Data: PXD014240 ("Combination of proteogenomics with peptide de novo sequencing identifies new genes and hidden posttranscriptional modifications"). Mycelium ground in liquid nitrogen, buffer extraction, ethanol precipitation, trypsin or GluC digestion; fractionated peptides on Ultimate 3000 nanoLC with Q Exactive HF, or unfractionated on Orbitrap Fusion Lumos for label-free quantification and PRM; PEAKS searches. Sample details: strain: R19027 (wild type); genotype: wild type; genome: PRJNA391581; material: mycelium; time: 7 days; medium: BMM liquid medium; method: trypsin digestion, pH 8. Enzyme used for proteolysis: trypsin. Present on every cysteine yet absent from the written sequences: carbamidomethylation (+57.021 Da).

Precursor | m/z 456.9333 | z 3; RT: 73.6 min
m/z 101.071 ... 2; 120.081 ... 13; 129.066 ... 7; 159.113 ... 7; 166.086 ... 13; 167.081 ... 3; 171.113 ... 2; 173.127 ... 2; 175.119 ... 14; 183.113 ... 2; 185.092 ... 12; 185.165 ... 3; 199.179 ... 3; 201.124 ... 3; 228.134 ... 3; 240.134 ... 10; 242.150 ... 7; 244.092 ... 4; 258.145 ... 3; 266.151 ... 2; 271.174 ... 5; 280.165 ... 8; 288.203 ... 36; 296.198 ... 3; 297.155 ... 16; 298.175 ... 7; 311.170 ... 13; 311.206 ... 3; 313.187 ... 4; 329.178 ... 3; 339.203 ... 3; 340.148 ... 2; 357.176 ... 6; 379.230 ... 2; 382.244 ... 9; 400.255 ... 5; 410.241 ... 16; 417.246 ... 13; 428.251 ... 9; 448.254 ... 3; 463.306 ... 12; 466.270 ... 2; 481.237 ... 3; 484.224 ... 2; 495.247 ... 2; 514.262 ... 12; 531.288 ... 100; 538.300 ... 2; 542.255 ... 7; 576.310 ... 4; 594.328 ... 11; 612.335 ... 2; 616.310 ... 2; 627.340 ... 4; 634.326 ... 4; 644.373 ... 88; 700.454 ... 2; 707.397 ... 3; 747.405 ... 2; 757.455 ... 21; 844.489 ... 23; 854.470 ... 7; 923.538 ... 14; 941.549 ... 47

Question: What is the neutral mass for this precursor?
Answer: Evaluating 3 × (m/z − 1.00728) gives 1367.778 Da.

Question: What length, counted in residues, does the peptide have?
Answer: It contains 13 residues.

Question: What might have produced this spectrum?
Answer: AGLSVPSIINEIR (0.99)

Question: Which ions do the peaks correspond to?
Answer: 101.071 -> a_2+ | 129.066 -> b_2+ | 167.081 -> PS-H2O internal | 171.113 -> GL internal | 173.127 -> LS-CO internal | 175.119 -> y_1+ | 183.113 -> LS-H2O internal | 185.092 -> PS internal | 201.124 -> LS internal | 228.134 -> IN internal | 240.134 -> GLS-H2O internal | 242.150 -> b_3+ | 244.092 -> NE internal | 258.145 -> GLS internal | 266.151 -> y_4++ | 271.174 -> y_2-NH3+ | 280.165 -> PSI-H2O internal | 288.203 -> y_2+ | 298.175 -> PSI internal | 311.170 -> b_4-H2O+ | 329.178 -> b_4+ | 357.176 -> INE internal | 379.230 -> y_6++ | 400.255 -> a_5+ | 410.241 -> b_5-H2O+ | 417.246 -> y_3+ | 428.251 -> b_5+ | 514.262 -> y_4-NH3+ | 531.288 -> y_4+ | 594.328 -> b_7-H2O+ | 612.335 -> b_7+ | 627.340 -> y_5-NH3+ | 644.373 -> y_5+ | 757.455 -> y_6+ | 844.489 -> y_7+ | 923.538 -> y_8-H2O+ | 941.549 -> y_8+

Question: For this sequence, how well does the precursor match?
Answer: The calculated m/z comes out at 456.9330, for an error of +0.6 ppm.

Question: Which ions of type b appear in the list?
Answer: b2, b3, b4, b5 and b7.

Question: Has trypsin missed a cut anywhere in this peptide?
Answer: No.

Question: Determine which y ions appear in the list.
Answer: y1, y2, y3, y4, y5, y6, y7 and y8.